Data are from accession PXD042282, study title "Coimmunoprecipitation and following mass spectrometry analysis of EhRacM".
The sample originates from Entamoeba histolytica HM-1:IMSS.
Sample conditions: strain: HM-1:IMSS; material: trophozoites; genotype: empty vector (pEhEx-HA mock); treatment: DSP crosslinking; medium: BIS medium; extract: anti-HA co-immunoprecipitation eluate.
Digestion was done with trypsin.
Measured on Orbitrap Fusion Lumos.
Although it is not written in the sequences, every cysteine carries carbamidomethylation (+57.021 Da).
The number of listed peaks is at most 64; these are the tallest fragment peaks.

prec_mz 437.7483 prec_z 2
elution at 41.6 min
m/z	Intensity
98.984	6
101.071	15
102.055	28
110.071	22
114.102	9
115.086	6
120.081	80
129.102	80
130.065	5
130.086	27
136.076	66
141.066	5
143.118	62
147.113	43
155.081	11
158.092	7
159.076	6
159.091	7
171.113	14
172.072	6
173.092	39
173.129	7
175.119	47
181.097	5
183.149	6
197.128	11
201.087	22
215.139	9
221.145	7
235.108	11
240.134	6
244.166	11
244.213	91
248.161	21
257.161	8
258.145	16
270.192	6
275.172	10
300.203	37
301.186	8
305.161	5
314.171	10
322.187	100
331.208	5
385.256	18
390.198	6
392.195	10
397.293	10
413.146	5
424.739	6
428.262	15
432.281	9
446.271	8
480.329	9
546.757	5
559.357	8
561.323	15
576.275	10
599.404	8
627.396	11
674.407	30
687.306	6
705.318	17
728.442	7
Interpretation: AELEALTK (0.99)
Monoisotopic mass: 873.4807 Da
Error: +1.5 ppm
From protein: Myosin heavy chain (EHI_110180, C4LU72)
Residues: 1342-1349
Neutral mass: 873.482 Da
Order taken from the database: A1-E2, A5-L6
Labelled peaks:
102.055 → imm. E
129.102 → y1-18
130.086 → y1-17
147.113 → y1
173.092 → a2
201.087 → b2
248.161 → y2
314.171 → b3
432.281 → y4
561.323 → y5
674.407 → y6